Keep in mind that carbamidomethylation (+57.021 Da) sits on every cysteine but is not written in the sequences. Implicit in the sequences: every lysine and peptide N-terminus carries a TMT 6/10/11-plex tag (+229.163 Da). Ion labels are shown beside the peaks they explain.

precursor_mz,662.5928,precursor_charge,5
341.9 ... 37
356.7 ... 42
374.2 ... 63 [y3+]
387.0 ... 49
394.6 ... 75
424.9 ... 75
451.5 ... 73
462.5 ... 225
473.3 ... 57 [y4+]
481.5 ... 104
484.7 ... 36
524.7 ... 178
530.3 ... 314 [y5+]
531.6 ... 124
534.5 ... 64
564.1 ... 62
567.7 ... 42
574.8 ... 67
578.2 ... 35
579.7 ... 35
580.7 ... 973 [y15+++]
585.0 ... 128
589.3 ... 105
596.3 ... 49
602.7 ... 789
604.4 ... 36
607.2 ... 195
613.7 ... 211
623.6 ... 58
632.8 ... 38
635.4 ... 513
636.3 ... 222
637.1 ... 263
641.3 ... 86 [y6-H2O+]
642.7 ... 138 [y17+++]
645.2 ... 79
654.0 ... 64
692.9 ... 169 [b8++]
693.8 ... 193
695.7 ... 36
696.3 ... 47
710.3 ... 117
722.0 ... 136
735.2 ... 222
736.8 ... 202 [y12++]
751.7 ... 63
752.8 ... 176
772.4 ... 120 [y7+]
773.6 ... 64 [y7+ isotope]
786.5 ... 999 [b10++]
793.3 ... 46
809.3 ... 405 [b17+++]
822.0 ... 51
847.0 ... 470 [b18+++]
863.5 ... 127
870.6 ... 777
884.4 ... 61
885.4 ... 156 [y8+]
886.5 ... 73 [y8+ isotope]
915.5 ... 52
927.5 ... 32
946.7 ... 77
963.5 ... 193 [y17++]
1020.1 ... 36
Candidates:
* IKSNPCLIGEPGIGKTAIIEGVAQR	0.99
Formula: C138[13C]12H257N36[15N]3O41S; Monoisotopic mass: 3307.9259 Da; Precursor mass error: +0.5 ppm; Share of listed intensity explained: 41%; Bond coverage: 8 of 24; Protein match: Heat shock protein 104 (HSP104, P31539); Position in protein: 204-228; Protein's organism: Saccharomyces cerevisiae; Neutral mass: 3307.928 Da; Order not fixed by the main ion series: I1-I8, G9-E10, P11-I13, G14-A17, I19-E20, A23-R25

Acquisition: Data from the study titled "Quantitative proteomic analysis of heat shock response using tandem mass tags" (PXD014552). The sample was obtained from Saccharomyces cerevisiae. Sample details: run type: fraction series; method: TMT 2-plex, multinotch SPS-MS3, Orbitrap Fusion; fraction: super-fraction 5. Expect fragment mass errors of up to 0.5 m/z.